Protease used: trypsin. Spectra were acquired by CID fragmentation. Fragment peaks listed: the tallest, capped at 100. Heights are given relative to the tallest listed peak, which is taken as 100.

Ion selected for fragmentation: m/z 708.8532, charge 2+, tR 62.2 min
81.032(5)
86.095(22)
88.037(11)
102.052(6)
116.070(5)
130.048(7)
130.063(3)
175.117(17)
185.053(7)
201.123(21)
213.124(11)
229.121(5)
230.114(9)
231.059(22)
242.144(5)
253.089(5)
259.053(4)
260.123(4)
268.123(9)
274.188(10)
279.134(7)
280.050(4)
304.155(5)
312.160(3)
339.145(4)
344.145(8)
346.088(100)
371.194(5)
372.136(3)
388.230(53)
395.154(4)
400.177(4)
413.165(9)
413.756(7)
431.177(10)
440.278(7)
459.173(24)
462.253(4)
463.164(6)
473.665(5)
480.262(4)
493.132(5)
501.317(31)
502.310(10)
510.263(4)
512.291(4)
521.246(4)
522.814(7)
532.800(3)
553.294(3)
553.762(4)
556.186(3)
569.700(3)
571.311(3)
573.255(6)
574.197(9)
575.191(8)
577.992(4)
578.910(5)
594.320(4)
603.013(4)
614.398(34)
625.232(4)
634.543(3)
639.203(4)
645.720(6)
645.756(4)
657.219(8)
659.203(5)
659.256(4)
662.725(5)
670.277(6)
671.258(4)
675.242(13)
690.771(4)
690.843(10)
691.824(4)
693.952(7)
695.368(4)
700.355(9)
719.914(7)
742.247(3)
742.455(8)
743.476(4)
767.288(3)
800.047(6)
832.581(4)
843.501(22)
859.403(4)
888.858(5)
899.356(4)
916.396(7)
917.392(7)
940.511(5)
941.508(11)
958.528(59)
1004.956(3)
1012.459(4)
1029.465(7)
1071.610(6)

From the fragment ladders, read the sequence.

For the precursor at m/z 708.8532 in charge state 2+, the neutral mass is 1415.692 Da.

Reading from the C-terminal end, the y series starts at water plus a proton (19.018):
y1 175.117: +156.099 = R
y2 274.188: +99.071 = V
y3 388.230: +114.042 = N
y4 501.317: +113.087 = L/I
y5 614.398: +113.081 = L/I
y6 742.455: +128.057 = Q
y7 843.501: +101.046 = T
y8 958.528: +115.027 = D
y9 1071.610: +113.082 = L/I
Remainder from the last y ion to MH+: 345.09 = a gap (residues unknown)

b ladder as read from the N-terminus, with a proton (1.007) as the base:
b2 231.059: +230.052 = maybe D + D
b3 346.088: +115.029 = D
b4 459.173: +113.085 = L/I
b5 574.197: +115.024 = D
b6 675.242: +101.045 = T
b8 916.396: +241.154 = tentatively L/I + Q, order unknown
b9 1029.465: +113.069 = L/I
Subtracting water and the last b ion from MH+: 369.22 = a gap (residues unknown)

Partial sequence: [gap 230.052]DLDTQLLNVR. Mass does not tell L from I, so L stands for either.

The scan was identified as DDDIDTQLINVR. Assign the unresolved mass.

230.052: DD, 230.054 by calculation
The peptide's calculated mass is 1415.689 Da.

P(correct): 99%
Explained peaks:
  346.088 b3
  958.528 y8
  388.230 y3
  614.398 y5
  501.317 y4
  459.173 b4
  86.095 immonium L/I
  843.501 y7
  231.059 b2
  175.117 y1
  675.242 b6
  941.508 y8-17
  431.177 a4
  274.188 y2
  230.114 int TQ
  574.197 b5
  344.145 int DDI
  742.455 y6
  917.392 b8 iso1
  916.396 b8
  1029.465 b9
  1071.610 y9
  940.511 y8-18
  1012.459 b9-17
  899.356 b8-17
  556.186 b5-18